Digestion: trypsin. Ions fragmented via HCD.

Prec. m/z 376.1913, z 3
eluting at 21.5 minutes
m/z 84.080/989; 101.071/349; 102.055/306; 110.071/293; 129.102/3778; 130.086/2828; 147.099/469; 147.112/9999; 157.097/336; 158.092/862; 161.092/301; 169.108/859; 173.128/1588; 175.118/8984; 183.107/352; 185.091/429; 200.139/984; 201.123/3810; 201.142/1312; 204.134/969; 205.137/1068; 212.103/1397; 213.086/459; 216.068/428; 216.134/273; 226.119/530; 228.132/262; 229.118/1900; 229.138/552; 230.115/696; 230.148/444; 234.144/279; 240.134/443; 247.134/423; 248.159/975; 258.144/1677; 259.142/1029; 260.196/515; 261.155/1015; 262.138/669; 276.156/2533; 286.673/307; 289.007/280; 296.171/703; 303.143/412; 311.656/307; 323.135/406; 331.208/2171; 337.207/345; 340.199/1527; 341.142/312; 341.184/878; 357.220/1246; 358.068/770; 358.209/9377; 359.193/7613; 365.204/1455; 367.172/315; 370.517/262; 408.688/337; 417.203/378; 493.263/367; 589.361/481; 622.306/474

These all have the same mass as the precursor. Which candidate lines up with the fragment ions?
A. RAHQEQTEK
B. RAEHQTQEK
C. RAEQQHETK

Final answer: A, RAHQEQTEK. Matched b and y ions by option: 8 for A, 4 for B and 2 for C.

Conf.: 0.98
Peak annotations:
84.080 → immonium K-NH3
101.071 → immonium Q
102.055 → immonium E
110.071 → immonium H
129.102 → y1-H2O
130.086 → y1-NH3
147.112 → y1
183.107 → b3 2+
247.134 → b4 2+
258.144 → y2-H2O
276.156 → y2
303.143 → b5-NH3 2+
311.656 → b5 2+
337.207 → a3
359.193 → y3-H2O
365.204 → b3
367.172 → b6-NH3 2+
370.517 → prec-NH3 3+
417.203 → b7-H2O 2+
493.263 → b4
622.306 → b5